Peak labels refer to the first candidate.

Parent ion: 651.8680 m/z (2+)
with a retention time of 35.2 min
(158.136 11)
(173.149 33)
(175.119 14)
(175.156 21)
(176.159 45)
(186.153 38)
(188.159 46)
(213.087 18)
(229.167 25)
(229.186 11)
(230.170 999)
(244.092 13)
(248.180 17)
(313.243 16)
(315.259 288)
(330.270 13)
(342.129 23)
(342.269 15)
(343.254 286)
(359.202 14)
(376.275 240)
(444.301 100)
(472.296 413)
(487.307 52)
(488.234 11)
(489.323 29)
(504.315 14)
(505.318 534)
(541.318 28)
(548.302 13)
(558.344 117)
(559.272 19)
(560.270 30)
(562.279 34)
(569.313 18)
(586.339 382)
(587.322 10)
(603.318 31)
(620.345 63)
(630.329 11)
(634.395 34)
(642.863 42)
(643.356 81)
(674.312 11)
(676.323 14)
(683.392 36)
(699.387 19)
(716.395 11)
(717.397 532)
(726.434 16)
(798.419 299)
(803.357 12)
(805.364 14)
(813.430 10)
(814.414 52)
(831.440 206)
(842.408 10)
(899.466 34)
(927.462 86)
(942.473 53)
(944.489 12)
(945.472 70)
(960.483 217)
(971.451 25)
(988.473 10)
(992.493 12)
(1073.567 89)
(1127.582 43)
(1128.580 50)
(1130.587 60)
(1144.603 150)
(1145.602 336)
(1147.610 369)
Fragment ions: 376.275 = y1 +K[+229.1629], 505.318 = y2 +E, 620.345 = y3 +D, 717.397 = y4 +P, 359.202 = y4 2+, 831.440 = y5 +N, 960.483 = y6 +E, 343.254 = b1 +[+229.1629]-I, 472.296 = b2 +E, 586.339 = b3 +N, 683.392 = b4 +P, 798.419 = b5 +D, 927.462 = b6 +E, 487.307 = y2-H2O, 603.318 = y3-NH3, 699.387 = y4-H2O, 813.430 = y5-H2O, 814.414 = y5-NH3, 942.473 = y6-H2O, 569.313 = b3-NH3, 315.259 = a1, 444.301 = a2, 558.344 = a3, 899.466 = a6, 642.863 = p-H2O 2+, 643.356 = p-NH3 2+, 213.087 = internal-PD, 244.092 = internal-EN, 342.129 = internal-PDE, 230.170 = whole tag
Sequence: [+229.1629]-IENPDEK[+229.1629], probability 99%
Chemical formula: C51[13C]8H97N11[15N]2O19; Monoisotopic mass: 1301.7233 Da; Explained intensity: 74%; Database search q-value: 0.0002; Stretches of unproven order: none

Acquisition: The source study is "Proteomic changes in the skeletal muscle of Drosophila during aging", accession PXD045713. Organism: Drosophila melanogaster. The sample: run type: fraction series; strain: w1118; material: thorax (skeletal muscle), male; mixed conditions: age 1 week and 8 weeks; fraction: 1. Enzymatic digestion was performed using trypsin. Note that the data were acquired on Orbitrap Fusion with HCD fragmentation.